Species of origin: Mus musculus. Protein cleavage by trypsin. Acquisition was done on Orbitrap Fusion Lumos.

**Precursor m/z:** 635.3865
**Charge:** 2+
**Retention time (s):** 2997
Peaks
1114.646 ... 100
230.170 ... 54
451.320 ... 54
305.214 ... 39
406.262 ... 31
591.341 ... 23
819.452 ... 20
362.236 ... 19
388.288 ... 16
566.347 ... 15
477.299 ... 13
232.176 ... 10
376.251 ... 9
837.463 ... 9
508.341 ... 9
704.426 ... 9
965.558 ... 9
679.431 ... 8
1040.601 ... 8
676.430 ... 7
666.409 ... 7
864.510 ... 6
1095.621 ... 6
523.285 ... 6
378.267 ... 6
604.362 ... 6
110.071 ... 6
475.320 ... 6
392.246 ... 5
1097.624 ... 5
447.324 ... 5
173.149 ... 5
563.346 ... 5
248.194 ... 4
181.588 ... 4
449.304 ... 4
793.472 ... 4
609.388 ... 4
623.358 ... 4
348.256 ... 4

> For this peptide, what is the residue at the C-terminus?
That is lysine (K).

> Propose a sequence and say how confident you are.
1. [TMTpro]-GLEGTGK[TMTpro]	0.99

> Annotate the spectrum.
y1 451.32, y2 508.34, y3 609.39, y4 666.41, b1 362.24, b2 475.32, b3 604.36, b6 819.45, a2 447.32, whole tag 305.21

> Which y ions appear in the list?
y1, y2, y3 and y4.

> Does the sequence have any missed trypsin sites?
No.

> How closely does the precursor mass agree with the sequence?
Taking 635.3865 as the calculated m/z, the error equals -0.1 ppm.

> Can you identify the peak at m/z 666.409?
The peak at m/z 666.409 is y4: the last 4 residues (GTGK), charge 1+.